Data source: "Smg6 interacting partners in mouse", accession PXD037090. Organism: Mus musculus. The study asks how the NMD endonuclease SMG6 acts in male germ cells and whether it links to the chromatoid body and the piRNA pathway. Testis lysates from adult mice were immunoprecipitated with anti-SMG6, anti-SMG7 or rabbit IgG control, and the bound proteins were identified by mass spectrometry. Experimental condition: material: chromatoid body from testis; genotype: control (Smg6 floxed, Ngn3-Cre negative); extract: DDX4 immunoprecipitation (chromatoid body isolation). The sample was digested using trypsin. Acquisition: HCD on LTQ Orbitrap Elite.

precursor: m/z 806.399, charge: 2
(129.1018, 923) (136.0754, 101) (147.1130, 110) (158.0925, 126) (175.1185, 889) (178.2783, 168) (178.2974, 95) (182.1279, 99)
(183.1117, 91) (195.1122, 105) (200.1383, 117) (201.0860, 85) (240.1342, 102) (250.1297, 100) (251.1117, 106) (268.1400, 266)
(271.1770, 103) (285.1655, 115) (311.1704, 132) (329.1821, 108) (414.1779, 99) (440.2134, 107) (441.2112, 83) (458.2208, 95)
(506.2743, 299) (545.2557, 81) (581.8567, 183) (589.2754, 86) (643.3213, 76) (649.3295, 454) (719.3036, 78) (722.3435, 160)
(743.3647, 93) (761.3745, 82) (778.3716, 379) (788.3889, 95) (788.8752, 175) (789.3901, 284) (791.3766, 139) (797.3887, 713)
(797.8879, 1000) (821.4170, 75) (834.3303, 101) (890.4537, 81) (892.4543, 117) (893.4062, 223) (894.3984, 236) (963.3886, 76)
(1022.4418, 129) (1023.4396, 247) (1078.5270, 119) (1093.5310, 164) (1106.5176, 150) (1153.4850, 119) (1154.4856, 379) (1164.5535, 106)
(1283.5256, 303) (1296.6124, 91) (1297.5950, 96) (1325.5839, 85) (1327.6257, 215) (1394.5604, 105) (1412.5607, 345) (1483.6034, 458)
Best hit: QRYASNAVSESMIR 0.99
Cleavages seen: 8 of 13 | Precursor neutral mass: 1610.783 Da
Marked peaks:
ion	m/z
precursor-NH3²⁺	797.89
y1	175.12
precursor-H2O²⁺	797.39
y4	506.27
b2-NH3	268.14
y12	1327.63
y10	1093.53
y6	722.34
b10	1106.52
b7	791.38
y1-NH3	158.09
a10	1078.53
y8	892.45
b2	285.17
y11	1164.55
y2-NH3	271.18
imm Y	136.08
b5-NH3	589.28
b10-NH3²⁺	545.26
b8	890.45
y7	821.42
Probably co-isolated: KAEEMEDEPFTER (2+), giving b2 200.14, b3 329.18, b4 458.22, y5 649.33, y6 778.37, y8 1022.44, y9 1153.49